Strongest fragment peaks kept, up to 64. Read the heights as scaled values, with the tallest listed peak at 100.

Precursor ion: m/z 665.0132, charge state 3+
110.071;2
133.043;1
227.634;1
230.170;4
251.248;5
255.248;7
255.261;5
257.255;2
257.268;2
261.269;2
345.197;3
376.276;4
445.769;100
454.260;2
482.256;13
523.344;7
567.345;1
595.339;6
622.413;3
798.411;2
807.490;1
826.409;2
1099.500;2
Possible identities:
- (tmt)-DHIAC(cam)TGDSGGAVFK(tmt): confident
PTMs: a TMT 6/10/11-plex tag on the N-terminus, carbamidomethylation on C5 and a TMT 6/10/11-plex tag on K15 | Molecular formula: C80[13C]8H139N21[15N]2O27S | Theoretical neutral mass: 1992.0141 Da | Share of listed intensity explained: 30% | Bond coverage: 9 of 14 | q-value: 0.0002 | Organism: Cyprinodon variegatus | Precursor neutral mass: 1992.018 Da
Marked peaks: 110.071 (immonium H), 133.043 (immonium C(cam)), 230.170 (intact tag), 345.197 (b1+), 376.276 (y1+), 454.260 (a2+), 482.256 (b2+), 523.344 (y2+), 567.345 (a3+), 595.339 (b3+), 622.413 (y3+), 798.411 (a5+), 807.490 (y6+), 826.409 (b5+), 1099.500 (b8+)

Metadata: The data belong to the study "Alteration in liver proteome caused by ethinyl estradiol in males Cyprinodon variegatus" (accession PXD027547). organism=Cyprinodon variegatus. For digestion, trypsin was used. Spectra from LTQ Orbitrap Elite.